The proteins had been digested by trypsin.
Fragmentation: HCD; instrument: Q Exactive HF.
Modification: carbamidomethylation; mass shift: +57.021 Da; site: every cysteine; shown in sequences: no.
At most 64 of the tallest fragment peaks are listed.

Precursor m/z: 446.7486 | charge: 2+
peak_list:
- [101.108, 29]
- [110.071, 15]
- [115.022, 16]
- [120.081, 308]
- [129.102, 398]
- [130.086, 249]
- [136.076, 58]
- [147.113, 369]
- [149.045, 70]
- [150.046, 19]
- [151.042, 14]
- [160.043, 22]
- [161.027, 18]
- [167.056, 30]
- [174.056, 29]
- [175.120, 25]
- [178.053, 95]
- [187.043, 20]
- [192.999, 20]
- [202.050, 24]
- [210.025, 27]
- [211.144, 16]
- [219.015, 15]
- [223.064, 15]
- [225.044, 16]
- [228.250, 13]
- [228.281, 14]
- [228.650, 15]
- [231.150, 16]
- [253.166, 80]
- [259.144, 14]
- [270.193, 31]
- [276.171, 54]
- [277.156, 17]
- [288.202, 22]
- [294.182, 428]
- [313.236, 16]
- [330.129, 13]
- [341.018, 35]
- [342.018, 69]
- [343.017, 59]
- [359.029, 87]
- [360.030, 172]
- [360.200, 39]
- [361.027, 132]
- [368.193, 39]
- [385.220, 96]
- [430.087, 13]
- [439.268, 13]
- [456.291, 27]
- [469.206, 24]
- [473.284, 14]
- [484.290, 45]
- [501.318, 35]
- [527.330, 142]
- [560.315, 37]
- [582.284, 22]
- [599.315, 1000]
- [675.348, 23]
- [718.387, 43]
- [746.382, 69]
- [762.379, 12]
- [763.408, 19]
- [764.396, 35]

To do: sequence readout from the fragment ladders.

The precursor is at m/z 446.7486, its charge is 2+, and its neutral mass is 891.483 Da.

Take a proton (1.007) as the start and read the b series from the N-terminus:
b2 270.193: +269.186 = a gap consistent with L/I + R
b3 385.220: +115.027 = D
b4 484.290: +99.070 = V
b5 599.315: +115.025 = D
b6 746.382: +147.067 = F
Step from the final b ion to the whole peptide (MH+ - H2O): 128.10 = K

So far the sequence reads (269.186 Da)DVDFK, with masses in place of the unread parts.

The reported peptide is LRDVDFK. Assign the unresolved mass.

269.186: LR, 269.185 by calculation
The peptide's calculated mass is 891.481 Da.

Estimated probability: 0.99
Assignments: 599.315 b5 | 294.182 y2 | 129.102 y1-H2O | 147.113 y1 | 120.081 immonium F | 130.086 y1-NH3 | 385.220 b3 | 253.166 b2-NH3 | 746.382 b6 | 276.171 y2-H2O | 484.290 b4 | 718.387 a6 | 368.193 b3-NH3 | 270.193 b2 | 101.108 immonium K | 456.291 a4 | 582.284 b5-NH3 | 277.156 y2-NH3 | 330.129 internal DVD | 762.379 y6-NH3